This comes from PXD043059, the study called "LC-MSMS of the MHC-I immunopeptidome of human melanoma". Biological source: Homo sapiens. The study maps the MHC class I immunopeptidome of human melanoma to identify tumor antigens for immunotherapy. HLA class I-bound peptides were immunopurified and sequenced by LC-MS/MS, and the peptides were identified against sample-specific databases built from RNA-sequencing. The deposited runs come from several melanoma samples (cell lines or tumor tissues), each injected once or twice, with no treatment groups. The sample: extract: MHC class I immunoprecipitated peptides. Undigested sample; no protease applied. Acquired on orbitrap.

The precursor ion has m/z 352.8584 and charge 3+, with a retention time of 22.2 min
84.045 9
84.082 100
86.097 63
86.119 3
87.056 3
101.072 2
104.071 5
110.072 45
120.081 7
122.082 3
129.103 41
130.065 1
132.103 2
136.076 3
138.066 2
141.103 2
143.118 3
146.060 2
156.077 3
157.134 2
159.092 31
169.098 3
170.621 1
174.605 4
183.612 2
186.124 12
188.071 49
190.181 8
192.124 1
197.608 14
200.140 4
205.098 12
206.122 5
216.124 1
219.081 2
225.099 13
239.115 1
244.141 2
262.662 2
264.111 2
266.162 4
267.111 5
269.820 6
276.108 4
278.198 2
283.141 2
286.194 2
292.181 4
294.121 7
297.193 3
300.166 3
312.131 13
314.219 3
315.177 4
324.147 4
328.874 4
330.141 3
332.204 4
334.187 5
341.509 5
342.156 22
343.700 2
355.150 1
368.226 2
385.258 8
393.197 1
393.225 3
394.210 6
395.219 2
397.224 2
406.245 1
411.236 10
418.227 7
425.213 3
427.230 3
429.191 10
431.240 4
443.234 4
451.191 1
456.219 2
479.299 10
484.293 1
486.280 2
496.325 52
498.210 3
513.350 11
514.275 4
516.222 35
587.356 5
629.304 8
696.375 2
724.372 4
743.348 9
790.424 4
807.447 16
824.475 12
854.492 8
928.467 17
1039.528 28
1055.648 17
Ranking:
1. KGKNISSHW (high, 99%)
Elemental formula: C47H73N15O13 | Precursor error: +2.0 ppm | Share of listed intensity explained: 48% | Source protein: ATP-dependent zinc metalloprotease YME1L1 (YME1L1, Q96TA2) | Order not fixed by the main ion series: none
Marked peaks: y(1) (205.098); y(2) (342.156); y(3) (429.191); y(4) (516.222); y(5) (629.304); y(6) (743.348); y(8) (928.467); b(2) (186.124); b(3) (314.219); y(2)-H2O (324.147); y(4)-H2O (498.210); y(8)-NH3 2+ (456.219); b(2)-NH3 (169.098); b(3)-NH3 (297.193); b(4)-NH3 (411.236); b(4)-NH3 2+ (206.122); b(5)-NH3 2+ (262.662); b(8)-NH3 2+ (418.227); SSH-H2O internal (294.121); GKN internal (300.166); SSH internal (312.131); ISSH internal (425.213); K-NH3 immonium (84.082); L/I immonium (86.097); N immonium (87.056); H immonium (110.072); W immonium (159.092)